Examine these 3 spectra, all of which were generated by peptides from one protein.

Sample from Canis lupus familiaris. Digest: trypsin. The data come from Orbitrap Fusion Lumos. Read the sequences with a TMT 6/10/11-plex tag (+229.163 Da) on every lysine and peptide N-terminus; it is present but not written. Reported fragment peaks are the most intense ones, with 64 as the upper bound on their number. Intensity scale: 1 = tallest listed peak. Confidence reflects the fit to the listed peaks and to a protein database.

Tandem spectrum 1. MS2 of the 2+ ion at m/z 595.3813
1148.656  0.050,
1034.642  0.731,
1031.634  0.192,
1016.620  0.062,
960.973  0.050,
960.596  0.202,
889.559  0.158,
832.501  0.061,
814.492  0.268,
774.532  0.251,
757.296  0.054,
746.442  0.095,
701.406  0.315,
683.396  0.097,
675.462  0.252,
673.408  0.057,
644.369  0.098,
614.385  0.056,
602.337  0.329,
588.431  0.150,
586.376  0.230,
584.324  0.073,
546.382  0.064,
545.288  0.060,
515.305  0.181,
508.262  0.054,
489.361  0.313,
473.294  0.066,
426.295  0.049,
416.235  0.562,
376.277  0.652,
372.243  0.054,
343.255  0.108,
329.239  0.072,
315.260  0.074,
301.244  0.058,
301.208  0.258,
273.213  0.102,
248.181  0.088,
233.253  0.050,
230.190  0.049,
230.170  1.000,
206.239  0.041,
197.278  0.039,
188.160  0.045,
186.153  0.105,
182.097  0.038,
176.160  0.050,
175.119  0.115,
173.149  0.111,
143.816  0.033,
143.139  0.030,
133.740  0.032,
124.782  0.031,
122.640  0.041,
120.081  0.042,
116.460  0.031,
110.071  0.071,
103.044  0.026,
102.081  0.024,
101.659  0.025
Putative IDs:
* ADVSVIK 99%
Fragment annotation: 376.277 y1, 489.361 y2, 588.431 y3, 675.462 y4, 774.532 y5, 889.559 y6, 301.208 b1, 416.235 b2, 515.305 b3, 602.337 b4, 701.406 b5, 814.492 b6, 584.324 b4-18, 683.396 b5-18, 273.213 a1, 673.408 a5, 586.376 precursor-18^2, 230.170 intact tag

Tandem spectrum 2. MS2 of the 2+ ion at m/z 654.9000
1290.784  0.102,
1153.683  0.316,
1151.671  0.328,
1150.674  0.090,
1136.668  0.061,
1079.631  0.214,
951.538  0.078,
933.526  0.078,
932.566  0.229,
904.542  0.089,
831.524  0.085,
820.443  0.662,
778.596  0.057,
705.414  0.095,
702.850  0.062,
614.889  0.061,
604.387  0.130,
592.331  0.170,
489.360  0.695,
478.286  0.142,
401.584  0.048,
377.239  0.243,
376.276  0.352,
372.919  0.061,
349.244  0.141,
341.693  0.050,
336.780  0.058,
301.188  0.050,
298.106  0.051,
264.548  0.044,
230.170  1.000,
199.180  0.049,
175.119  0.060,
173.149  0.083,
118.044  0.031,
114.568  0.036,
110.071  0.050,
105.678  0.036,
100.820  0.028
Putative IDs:
* FTNLDLK 99%
Fragment annotation: 376.276 y1, 489.360 y2, 604.387 y3, 932.566 y6, 377.239 b1, 478.286 b2, 592.331 b3, 705.414 b4, 820.443 b5, 933.526 b6, 349.244 a1, 230.170 intact tag

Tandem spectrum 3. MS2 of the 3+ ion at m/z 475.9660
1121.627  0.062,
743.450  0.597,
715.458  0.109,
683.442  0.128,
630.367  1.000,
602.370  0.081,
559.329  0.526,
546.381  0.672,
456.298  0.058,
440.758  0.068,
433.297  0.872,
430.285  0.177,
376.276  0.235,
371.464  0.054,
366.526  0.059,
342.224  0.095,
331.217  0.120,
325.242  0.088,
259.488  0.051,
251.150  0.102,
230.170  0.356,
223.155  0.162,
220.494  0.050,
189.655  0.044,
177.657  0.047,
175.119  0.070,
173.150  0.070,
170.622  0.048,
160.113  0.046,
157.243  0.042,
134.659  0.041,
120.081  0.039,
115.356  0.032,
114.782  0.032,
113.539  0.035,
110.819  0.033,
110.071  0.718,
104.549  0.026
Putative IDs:
* TVEALHLGK 99%
Fragment annotation: 376.276 y1, 433.297 y2, 546.381 y3, 683.442 y4, 342.224 y4^2, 331.217 b1, 430.285 b2, 559.329 b3, 630.367 b4, 743.450 b5, 440.758 b6^2, 602.370 a4, 715.458 a5, 223.155 int LH-28, 251.150 int LH, 110.071 imm H, 230.170 intact tag

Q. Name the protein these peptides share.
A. Peroxisomal ATPase PEX1 (PEX1, A0A8P0SQD3).

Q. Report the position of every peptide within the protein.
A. TVEALHLGK (537-545), FTNLDLK (897-903), ADVSVIK (1331-1337).

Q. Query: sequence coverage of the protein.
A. Coverage = 23/1416 residues = 2%.